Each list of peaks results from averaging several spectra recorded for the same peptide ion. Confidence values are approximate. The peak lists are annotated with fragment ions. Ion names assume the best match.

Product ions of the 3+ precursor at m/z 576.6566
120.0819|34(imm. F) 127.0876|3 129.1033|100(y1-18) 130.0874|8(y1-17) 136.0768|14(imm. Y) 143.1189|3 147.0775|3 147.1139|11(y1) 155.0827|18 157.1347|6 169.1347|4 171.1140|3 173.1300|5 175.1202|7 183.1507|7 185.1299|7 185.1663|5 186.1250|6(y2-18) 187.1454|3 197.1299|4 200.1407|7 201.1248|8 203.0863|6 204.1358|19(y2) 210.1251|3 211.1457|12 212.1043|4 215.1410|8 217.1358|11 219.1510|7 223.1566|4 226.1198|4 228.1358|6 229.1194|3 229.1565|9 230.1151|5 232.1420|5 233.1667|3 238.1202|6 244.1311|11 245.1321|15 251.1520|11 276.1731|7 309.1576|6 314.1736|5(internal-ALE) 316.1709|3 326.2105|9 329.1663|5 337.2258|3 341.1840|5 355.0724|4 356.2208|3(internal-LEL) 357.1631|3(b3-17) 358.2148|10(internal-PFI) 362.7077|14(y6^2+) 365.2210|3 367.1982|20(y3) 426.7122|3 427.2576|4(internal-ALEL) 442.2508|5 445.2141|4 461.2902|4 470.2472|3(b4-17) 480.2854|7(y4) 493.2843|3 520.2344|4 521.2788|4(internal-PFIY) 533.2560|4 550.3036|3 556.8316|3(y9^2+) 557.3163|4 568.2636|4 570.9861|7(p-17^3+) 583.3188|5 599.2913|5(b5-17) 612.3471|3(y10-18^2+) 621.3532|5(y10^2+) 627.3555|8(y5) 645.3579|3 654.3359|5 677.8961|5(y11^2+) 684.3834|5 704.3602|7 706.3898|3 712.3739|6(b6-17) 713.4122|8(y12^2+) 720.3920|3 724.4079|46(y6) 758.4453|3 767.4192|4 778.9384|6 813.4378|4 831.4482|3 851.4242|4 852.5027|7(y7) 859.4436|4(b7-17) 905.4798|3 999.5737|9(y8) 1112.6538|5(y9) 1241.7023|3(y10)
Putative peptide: KM(carb)ALELFKPFIYGK, 99%
PTMs: carbamylation on M2 | Formula: C84H130N18O19S | Share of listed intensity explained: 52% | Cleavages seen: 12 of 13 | Residues the ladder does not order: K1-M2

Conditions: Taxonomy: Escherichia coli. The data were collected using HCD fragmentation.